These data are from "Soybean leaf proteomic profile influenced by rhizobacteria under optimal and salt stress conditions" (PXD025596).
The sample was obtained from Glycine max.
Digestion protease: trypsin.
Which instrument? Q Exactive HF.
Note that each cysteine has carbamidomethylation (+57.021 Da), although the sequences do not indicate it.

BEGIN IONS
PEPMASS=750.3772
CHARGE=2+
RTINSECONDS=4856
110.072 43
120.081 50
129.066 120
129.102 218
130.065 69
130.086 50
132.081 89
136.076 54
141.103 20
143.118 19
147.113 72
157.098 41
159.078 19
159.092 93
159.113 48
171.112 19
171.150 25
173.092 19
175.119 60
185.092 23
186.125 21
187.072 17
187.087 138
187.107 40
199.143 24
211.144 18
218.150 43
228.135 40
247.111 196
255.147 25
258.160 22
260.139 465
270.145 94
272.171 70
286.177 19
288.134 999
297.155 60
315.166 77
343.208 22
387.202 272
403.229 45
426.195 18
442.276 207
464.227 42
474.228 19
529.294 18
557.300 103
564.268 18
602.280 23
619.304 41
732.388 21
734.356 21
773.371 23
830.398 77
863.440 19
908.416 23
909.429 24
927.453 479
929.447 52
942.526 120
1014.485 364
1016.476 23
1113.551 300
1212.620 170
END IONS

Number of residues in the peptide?
The peptide has 14 residues.

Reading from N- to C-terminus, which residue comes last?
R = arginine.

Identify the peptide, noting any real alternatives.
TWVVSPGSEDVAPR
Assignment confidence: secure, 99%

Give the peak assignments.
288.134 → b2+
927.453 → y9+
260.139 → a2+
1014.485 → y10+
1113.551 → y11+
387.202 → b3+
442.276 → y4+
1212.620 → y12+
557.300 → y5+
159.092 → immonium W
830.398 → y8+
272.171 → y2+
175.119 → y1+
159.113 → internal VS-CO
464.227 → y9++
157.098 → internal SP-CO
187.107 → internal VS
171.150 → internal VV-CO
255.147 → y2-NH3+
199.143 → internal VV
185.092 → internal SP
773.371 → y7+
343.208 → y3+
171.112 → internal VA
286.177 → internal VVS
143.118 → internal VA-CO